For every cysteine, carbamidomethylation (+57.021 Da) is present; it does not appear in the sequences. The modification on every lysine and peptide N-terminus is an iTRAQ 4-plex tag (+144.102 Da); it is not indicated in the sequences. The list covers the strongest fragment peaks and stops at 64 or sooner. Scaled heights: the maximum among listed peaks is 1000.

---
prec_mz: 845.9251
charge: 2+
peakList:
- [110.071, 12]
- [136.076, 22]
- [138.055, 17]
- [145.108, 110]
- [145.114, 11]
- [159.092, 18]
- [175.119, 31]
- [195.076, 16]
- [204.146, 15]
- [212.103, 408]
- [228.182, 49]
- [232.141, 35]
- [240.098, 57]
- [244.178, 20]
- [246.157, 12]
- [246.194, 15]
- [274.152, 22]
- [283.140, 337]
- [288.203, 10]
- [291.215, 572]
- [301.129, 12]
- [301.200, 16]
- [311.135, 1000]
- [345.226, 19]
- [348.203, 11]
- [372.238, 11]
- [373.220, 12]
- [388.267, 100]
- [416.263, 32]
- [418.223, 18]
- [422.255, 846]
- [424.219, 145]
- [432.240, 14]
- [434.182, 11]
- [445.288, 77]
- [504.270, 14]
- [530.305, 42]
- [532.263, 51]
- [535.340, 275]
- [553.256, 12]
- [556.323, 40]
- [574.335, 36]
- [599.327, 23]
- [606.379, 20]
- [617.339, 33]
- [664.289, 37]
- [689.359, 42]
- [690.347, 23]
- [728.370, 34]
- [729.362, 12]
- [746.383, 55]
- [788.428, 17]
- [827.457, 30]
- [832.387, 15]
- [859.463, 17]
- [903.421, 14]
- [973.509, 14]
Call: SWNWNAVDEGPK (firm, 99%)
Mods: only the fixed ones
Formula: C71[13C]6H111N19[15N]2O22
Calculated monoisotopic mass: 1689.8355 Da
Precursor error: +0.1 ppm
Share of listed intensity explained: 24%
Bond coverage: 11 of 11
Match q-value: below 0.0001
Source protein: Plasma alpha-L-fucosidase (Fuca2, Q99KR8)
Location: 141-152
Order taken from the database: none
Fragment matches: 145.108 -> cleaved tag, 159.092 -> W immonium, 204.146 -> a1, 232.141 -> b1, 291.215 -> y1, 388.267 -> y2, 418.223 -> b2, 445.288 -> y3, 504.270 -> a3, 532.263 -> b3, 556.323 -> y4-H2O, 574.335 -> y4, 689.359 -> y5, 788.428 -> y6, 832.387 -> b5, 859.463 -> y7, 903.421 -> b6, 973.509 -> y8

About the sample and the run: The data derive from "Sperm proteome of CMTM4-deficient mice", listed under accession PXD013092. Taxon: Mus musculus. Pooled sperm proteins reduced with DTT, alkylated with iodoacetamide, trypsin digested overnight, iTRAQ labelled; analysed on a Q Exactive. Experimental condition: material: sperm; itraq mix: Cmtm4 knockout and wild type. The protein sample was treated with trypsin for digestion. Data acquired on Q Exactive.